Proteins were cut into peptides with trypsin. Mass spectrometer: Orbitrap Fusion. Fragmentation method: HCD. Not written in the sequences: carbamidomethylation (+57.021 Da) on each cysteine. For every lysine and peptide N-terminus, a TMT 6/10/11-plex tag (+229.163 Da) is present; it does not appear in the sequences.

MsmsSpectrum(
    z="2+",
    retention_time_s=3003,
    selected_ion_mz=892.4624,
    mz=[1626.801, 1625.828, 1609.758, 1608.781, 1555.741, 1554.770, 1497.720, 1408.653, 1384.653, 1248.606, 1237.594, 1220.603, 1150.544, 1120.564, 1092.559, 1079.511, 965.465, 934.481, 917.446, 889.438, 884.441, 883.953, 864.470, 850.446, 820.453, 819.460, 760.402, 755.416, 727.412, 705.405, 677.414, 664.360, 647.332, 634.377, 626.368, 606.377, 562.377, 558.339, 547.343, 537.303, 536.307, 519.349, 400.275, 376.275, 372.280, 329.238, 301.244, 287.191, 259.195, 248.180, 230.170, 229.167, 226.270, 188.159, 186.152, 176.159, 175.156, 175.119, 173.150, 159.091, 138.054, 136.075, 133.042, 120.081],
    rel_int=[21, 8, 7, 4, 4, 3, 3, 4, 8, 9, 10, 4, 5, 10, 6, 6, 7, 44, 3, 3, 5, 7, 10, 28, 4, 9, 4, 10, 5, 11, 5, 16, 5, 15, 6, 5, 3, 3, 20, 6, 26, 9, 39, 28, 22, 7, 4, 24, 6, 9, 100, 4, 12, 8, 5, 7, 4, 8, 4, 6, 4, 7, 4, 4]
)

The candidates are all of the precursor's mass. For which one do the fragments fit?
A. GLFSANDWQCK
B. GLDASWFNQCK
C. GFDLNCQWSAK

Option A.

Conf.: very strong, 99%
Marked peaks: 120.081 (immonium F) | 133.042 (immonium C(cam)) | 159.091 (immonium W) | 230.170 (tag ion) | 259.195 (a1) | 287.191 (b1) | 372.280 (a2) | 376.275 (y1) | 400.275 (b2) | 519.349 (a3) | 536.307 (y2) | 547.343 (b3) | 606.377 (a4) | 634.377 (b4) | 647.332 (y3-NH3) | 664.360 (y3) | 677.414 (a5) | 705.405 (b5) | 819.460 (b6) | 850.446 (y4) | 883.953 (p-NH3++) | 917.446 (b7-NH3) | 934.481 (b7) | 965.465 (y5) | 1079.511 (y6) | 1092.559 (a8) | 1120.564 (b8) | 1150.544 (y7) | 1237.594 (y8) | 1248.606 (b9) | 1384.653 (y9) | 1408.653 (b10) | 1497.720 (y10)